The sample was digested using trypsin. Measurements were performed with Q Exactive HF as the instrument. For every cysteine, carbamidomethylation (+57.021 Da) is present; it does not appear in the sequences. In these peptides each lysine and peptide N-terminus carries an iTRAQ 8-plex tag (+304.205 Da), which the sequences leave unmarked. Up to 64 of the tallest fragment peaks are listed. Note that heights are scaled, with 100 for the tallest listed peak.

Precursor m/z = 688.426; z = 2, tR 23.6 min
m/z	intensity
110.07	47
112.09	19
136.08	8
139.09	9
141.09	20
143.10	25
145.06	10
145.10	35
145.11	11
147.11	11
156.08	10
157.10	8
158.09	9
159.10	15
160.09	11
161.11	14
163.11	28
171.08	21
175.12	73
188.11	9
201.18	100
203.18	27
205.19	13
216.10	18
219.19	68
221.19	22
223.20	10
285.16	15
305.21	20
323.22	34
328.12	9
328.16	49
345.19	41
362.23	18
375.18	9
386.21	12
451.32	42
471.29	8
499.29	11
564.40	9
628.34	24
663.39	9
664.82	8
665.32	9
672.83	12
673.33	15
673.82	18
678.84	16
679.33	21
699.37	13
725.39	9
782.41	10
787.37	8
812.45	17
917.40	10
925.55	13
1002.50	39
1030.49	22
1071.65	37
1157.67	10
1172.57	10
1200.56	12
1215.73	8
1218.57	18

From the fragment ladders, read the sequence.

Neutral precursor mass: 1374.837 Da, from m/z 688.426 at charge 2+.

Take a proton (1.007) as the start and read the b series from the N-terminus:
b1 362.23: +361.22 = G with the terminal +304.21
b2 499.29: +137.06 = H
b3 628.34: +129.05 = E
b4 699.37: +71.03 = A
b5 812.45: +113.08 = L/I
b6 925.55: +113.10 = L/I
(MH+ - H2O) less the final b ion: 432.28 = K(+304.21)

Result: GHEALLK, 1374.844 Da (calculated). Note that the steps do not separate L from I.

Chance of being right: 0.98
Fragment matches:
ion	m/z
y(1)+	451.32
y(2)+	564.40
b(1)+	362.23
b(2)+	499.29
b(3)+	628.34
b(4)+	699.37
b(5)+	812.45
b(6)+	925.55
a(2)+	471.29
immonium H	110.07